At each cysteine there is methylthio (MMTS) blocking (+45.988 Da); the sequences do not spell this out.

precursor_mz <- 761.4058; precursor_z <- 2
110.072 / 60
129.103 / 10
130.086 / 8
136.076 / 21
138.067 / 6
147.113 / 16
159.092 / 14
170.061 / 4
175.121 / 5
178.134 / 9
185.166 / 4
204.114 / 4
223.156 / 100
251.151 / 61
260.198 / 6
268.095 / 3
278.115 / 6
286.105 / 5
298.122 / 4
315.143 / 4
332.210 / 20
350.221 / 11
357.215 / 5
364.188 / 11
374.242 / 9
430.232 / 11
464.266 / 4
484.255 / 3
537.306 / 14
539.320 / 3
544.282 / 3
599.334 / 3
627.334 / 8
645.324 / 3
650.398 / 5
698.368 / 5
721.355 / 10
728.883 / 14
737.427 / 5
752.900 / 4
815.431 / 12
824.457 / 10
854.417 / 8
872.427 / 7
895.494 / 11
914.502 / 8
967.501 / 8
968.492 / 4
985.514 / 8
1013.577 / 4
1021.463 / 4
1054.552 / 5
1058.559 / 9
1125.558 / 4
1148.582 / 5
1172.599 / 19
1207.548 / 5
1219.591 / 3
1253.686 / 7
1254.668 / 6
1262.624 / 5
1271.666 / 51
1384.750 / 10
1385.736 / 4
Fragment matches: 110.072: imm(H), 129.103: y1-H2O, 130.086: y1-NH3, 136.076: imm(Y), 147.113: y1, 223.156: a2, 251.151: b2, 260.198: y2, 278.115: int(NY), 332.210: b3-H2O, 350.221: b3, 357.215: y3-NH3, 364.188: int(SLY), 374.242: y3, 464.266: b4, 484.255: b9-H2O(2+), 537.306: y4, 599.334: a5, 627.334: b5, 650.398: y5, 698.368: b6, 737.427: y6, 752.900: precursor-NH3(2+), 824.457: y7, 854.417: b8-H2O, 872.427: b8, 895.494: y8, 967.501: b9-H2O, 968.492: b9-NH3, 985.514: b9, 1058.559: y9, 1148.582: b10, 1172.599: y10, 1262.624: b11, 1271.666: y11, 1384.750: y12
Candidate: HIVNYASSLYNLK
Reliability: confident
Modified residues: none; Molecular formula: C70H108N18O20; Calculated monoisotopic mass: 1520.7987 Da; Error: -1.1 ppm; Cleavages seen: 12 of 12; Source protein: Small ribosomal subunit protein mS43 (MRP1, P10662); Protein positions: 79-91; Species: Saccharomyces cerevisiae; Observed mass: 1520.797 Da

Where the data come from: Organism of origin: Saccharomyces cerevisiae. Experimental condition: material: mitochondria; method: Orbitrap Exploris 480, DDA positive mode. The proteins underwent trypsin digestion.